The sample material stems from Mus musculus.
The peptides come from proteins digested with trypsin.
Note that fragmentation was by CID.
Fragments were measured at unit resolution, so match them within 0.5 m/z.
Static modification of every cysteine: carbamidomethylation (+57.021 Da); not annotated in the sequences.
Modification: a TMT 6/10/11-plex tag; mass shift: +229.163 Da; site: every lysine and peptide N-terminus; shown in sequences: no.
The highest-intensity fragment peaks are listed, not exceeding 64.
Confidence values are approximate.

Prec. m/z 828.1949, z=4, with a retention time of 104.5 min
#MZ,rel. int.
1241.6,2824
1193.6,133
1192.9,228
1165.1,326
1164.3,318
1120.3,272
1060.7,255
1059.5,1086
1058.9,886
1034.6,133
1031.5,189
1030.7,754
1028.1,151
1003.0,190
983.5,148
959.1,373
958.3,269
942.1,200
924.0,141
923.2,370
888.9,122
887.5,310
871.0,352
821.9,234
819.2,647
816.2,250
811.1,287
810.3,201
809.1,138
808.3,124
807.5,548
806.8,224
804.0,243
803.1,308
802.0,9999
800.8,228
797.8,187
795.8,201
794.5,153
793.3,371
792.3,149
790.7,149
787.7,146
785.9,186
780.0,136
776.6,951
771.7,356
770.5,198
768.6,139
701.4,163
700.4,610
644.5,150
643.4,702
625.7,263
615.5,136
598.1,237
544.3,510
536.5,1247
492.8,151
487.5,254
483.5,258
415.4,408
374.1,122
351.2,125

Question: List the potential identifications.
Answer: SGLGVGEPGPLGGSAAGESQMGLPPPPAALRPR - 99%

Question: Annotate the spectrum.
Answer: 487.5 is b3 | 536.5 is y10^2+ | 544.3 is b4 | 643.4 is b5 | 644.5 is b5 isotope | 700.4 is b6 | 701.4 is b6 isotope | 776.6 is y24^3+ | 887.5 is y17^2+ | 1030.7 is y21^2+ | 1059.5 is y22^2+ | 1120.3 is b23^2+ | 1164.3 is y24^2+ | 1241.6 is y12 or y26^2+

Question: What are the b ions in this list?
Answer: b3, b4, b5, b6 and b23.

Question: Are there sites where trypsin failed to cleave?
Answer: No missed cleavages.